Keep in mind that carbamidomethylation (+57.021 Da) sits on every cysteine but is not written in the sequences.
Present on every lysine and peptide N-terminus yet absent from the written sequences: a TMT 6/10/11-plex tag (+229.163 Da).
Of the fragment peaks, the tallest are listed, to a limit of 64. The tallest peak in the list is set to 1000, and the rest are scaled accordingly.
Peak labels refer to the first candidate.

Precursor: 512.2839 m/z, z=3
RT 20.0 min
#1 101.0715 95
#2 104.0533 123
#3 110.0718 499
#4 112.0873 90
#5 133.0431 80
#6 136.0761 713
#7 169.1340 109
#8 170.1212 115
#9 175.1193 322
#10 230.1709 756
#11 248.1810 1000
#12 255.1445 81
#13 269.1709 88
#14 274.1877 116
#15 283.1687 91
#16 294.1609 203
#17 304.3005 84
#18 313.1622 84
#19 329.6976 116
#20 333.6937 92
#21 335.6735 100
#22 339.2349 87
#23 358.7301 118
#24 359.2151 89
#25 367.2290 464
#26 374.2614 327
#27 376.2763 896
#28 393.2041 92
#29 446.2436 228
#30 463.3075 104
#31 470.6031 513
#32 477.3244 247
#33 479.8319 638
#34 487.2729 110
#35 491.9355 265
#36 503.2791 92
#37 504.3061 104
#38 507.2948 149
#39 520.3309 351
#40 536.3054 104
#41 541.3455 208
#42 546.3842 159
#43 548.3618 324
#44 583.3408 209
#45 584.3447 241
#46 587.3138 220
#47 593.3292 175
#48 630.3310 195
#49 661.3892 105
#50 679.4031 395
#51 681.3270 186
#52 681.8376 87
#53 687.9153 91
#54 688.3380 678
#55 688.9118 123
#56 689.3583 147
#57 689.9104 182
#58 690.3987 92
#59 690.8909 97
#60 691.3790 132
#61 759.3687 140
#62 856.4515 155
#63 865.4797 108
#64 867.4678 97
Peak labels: 376.2763 y1+; 477.3244 y2+; 548.3618 y3+; 679.4031 y4+; 359.2151 b1+; 487.2729 b2+; 661.3892 y4-H2O+; 101.0715 Imm-Q; 104.0533 Imm-M; 230.1709 intact tag
Best match: EQSNPAMATK (secure)
Modified residues: only the fixed ones
Molecular formula: C59[13C]8H113N15[15N]2O21S
Precursor error: +4.7 ppm
Matched intensity: 22%
Bonds covered: 6 of 9
Taxon: Rattus norvegicus
Residues whose order the peaks leave open: S3-A6

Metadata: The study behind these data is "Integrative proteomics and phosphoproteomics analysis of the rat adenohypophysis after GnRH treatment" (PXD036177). Sample from Rattus norvegicus. Recorded for this sample: material: adenohypophysis; multiplexed conditions: negative control and GnRH (gonadorelin) treated. Cleaved with trypsin. Acquired on Q Exactive HF with HCD.